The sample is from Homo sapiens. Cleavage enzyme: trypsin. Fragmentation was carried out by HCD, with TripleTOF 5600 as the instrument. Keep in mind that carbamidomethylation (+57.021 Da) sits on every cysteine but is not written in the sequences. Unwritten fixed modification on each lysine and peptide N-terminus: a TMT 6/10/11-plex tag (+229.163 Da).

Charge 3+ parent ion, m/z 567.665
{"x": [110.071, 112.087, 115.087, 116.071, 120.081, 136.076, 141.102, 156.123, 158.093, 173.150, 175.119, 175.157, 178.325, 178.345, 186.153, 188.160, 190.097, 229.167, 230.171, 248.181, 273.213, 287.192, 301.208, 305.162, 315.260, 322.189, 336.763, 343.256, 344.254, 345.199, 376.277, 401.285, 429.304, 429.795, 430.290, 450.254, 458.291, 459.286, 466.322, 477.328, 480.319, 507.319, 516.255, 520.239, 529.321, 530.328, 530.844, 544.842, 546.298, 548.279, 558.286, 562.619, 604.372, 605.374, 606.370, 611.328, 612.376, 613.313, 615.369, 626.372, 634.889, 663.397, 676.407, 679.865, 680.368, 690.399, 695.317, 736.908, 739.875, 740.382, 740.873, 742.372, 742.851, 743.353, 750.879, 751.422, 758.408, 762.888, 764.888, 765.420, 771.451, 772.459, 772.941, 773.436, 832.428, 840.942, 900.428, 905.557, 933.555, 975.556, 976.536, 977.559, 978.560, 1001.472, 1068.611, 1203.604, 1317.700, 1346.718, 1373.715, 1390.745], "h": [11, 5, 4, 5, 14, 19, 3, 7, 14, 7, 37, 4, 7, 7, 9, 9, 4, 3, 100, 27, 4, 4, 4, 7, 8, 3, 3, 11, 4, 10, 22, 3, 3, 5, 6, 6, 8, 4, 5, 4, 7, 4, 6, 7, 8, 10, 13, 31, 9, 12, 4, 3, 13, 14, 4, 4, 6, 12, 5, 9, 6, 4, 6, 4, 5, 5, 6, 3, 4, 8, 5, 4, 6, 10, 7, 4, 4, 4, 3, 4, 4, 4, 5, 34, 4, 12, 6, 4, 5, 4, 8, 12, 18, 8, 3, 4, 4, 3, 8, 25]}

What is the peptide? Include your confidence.
LKTGTEYQFR
Conf.: secure, 99%
Alternatives: -

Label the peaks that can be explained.
230.171 (whole tag); 175.119 (y1); 544.842 (b6(2+)); 136.076 (Y immonium); 120.081 (F immonium); 158.093 (y1-NH3); 613.313 (y4); 343.256 (b1); 626.372 (b7(2+)); 315.260 (a1); 1001.472 (y8); 305.162 (y2-NH3); 480.319 (b5(2+)); 450.254 (y3); 900.428 (y7); 690.399 (b8(2+)); 112.087 (R-NH3 immonium); 429.795 (b4(2+)); 680.368 (y9(2+) M+1); 679.865 (y9(2+)); 322.189 (y2); 401.285 (b3(2+))